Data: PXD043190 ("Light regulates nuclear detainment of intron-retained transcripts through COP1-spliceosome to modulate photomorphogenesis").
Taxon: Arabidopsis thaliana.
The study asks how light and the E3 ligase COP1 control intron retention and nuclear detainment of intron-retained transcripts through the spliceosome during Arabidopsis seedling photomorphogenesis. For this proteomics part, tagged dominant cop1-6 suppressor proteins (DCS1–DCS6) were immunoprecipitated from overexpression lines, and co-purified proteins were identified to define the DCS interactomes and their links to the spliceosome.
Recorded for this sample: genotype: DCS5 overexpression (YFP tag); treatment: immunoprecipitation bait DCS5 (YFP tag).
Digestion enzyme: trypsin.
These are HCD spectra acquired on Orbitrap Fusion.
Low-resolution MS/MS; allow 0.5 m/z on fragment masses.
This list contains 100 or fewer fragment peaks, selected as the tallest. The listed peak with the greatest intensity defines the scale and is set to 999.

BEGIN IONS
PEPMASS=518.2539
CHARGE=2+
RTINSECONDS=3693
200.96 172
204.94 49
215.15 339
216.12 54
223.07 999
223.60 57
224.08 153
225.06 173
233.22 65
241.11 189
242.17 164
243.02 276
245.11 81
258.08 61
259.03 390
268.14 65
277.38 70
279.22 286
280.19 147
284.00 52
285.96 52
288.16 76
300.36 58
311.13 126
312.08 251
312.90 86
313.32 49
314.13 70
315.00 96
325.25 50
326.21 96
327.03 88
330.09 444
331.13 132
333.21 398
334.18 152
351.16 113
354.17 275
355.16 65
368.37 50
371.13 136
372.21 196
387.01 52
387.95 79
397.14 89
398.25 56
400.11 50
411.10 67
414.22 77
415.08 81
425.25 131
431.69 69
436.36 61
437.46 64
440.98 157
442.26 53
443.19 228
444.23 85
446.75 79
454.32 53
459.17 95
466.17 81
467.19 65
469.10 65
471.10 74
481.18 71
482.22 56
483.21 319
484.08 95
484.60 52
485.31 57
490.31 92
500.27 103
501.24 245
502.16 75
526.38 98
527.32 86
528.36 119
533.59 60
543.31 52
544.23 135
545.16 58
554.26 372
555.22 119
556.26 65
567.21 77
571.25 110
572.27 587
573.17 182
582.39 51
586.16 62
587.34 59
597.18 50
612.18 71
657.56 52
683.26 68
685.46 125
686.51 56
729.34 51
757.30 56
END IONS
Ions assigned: 223.07: y(2) +GF, 351.16: y(3) +Q, 243.02: b(2) +EI, 372.21: b(3) +E, 501.24: b(4) +E, 572.27: b(5) +A, 333.21: y(3)-H2O, 225.06: b(2)-H2O, 354.17: b(3)-H2O, 483.21: b(4)-H2O, 554.26: b(5)-H2O, 215.15: a(2), 355.16: b(3)-H2O+i, 484.08: b(4)-H2O+i, 502.16: b(4)+i, 555.22: b(5)-H2O+i, 573.17: b(5)+i
Proposed peptide: EIEEAIQGF - almost certain
Modified residues: none | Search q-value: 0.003 | From protein: DNA-directed RNA polymerase subunit beta' (rpoC1, P56763) | Neutral mass: 1034.493 Da | Specificity: one end was not made by the enzyme | Stretches of unproven order: E1-I2, G8-F9